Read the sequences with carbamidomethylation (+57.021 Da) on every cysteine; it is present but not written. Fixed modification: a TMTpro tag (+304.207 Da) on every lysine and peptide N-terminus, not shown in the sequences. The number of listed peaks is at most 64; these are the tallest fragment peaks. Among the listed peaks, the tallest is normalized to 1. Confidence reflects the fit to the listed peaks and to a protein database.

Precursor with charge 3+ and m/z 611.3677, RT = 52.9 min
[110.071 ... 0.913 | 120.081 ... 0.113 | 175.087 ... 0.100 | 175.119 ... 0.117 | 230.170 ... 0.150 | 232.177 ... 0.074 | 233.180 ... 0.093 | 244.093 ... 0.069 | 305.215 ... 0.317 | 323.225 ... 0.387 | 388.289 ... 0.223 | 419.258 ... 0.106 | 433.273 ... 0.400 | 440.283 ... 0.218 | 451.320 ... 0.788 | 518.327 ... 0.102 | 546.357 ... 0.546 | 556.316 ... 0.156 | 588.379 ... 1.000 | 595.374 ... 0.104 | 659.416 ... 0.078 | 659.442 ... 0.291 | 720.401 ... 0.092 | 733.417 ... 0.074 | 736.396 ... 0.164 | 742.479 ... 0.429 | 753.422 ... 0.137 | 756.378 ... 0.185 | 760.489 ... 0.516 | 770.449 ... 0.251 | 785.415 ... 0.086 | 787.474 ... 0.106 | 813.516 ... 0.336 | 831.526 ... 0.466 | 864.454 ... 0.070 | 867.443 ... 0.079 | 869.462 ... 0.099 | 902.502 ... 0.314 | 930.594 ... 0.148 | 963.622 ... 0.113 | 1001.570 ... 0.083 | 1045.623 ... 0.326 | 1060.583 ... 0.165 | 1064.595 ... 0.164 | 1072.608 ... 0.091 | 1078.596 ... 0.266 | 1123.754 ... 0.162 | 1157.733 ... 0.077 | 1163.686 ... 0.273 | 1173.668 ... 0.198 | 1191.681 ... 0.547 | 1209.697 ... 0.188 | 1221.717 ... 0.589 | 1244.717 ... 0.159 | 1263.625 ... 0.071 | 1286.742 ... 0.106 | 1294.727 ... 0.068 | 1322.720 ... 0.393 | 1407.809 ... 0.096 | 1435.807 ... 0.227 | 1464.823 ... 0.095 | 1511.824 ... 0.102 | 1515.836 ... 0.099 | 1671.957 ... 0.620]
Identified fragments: [(451.320, "y1 +K"), (588.379, "y2 +H"), (659.416, "y3 +A"), (787.474, "y4 +Q"), (902.502, "y5 +D"), (1001.570, "y6 +V"), (1072.608, "y7 +A"), (1286.742, "y9 +LT"), (433.273, "b1 +Q"), (546.357, "b2 +I"), (659.442, "b3 +L"), (760.489, "b4 +T"), (831.526, "b5 +A"), (930.594, "b6 +V"), (1045.623, "b7 +D"), (1244.717, "b9 +QA"), (770.449, "y4-NH3"), (742.479, "b4-H2O"), (813.516, "b5-H2O"), (244.093, "int. DQ"), (110.071, "immonium H"), (305.215, "whole tag")]
Call: QILTAVDQAHK
Chance of being right: 0.99
Competing matches: none in contention
Modifications: only the fixed ones | Molecular formula: C69[13C]14H140N18[15N]4O23 | Mass error: -0.0 ppm | Species: Rattus norvegicus | Observed mass: 1831.081 Da | Residues the ladder does not order: none

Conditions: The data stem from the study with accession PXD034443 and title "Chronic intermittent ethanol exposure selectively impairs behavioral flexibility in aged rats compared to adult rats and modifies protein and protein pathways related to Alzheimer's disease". Source organism: Rattus norvegicus. Recorded for this sample: material: hippocampus; time: aged (70 weeks old at start); tmt mix: ethanol gavage and water gavage rats; fraction: 8. Digest: trypsin. The mass spectrometer used for acquisition was Q Exactive HF.